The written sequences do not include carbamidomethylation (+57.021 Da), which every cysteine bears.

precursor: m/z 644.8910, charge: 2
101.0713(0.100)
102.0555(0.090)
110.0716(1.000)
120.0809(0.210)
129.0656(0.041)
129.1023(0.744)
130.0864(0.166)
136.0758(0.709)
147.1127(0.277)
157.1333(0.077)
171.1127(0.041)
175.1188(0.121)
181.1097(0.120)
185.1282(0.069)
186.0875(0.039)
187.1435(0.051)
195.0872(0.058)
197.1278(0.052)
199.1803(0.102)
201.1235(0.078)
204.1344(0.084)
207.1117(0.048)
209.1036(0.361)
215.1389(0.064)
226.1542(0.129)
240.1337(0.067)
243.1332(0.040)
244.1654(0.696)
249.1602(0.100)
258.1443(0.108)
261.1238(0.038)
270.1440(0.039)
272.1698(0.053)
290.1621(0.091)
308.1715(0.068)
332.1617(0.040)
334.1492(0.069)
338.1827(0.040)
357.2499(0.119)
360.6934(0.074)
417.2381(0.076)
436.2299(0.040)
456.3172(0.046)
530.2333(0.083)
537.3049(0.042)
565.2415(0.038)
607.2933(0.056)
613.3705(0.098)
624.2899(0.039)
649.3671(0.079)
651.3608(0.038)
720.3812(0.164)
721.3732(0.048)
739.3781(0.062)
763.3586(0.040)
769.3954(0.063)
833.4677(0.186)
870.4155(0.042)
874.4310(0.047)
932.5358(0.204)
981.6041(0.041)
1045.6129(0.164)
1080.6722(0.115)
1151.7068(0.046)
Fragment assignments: 147.11 y1 +K, 244.17 y2 +P, 357.25 y3 +L, 456.32 y4 +V, 981.60 y9, 1080.67 y10 +V, 1151.71 y11 +A, 209.10 b2 +HA, 308.17 b3 +V, 436.23 b4 +Q, 607.29 b6 +NG, 720.38 b7 +I, 360.69 b7^2+, 833.47 b8 +I, 417.24 b8^2+, 932.54 b9 +V, 1045.61 b10 +L, 129.10 y1-H2O, 130.09 y1-NH3, 226.15 y2-H2O, 290.16 b3-H2O, 181.11 a2, 171.11 int. AV, 101.07 imm Q, 110.07 imm H
Proposed sequence: HAVQNGIIVLPK (0.99)
Organism: Nasonia vitripennis; Neutral mass: 1287.767 Da; Stretches of unproven order: N5-G6

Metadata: Source species: Nasonia vitripennis. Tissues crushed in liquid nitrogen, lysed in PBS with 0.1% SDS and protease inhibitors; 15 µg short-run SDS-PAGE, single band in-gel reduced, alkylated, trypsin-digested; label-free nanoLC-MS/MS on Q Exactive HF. Proteins were subjected to digestion with trypsin. The instrument in this experiment was Q Exactive HF.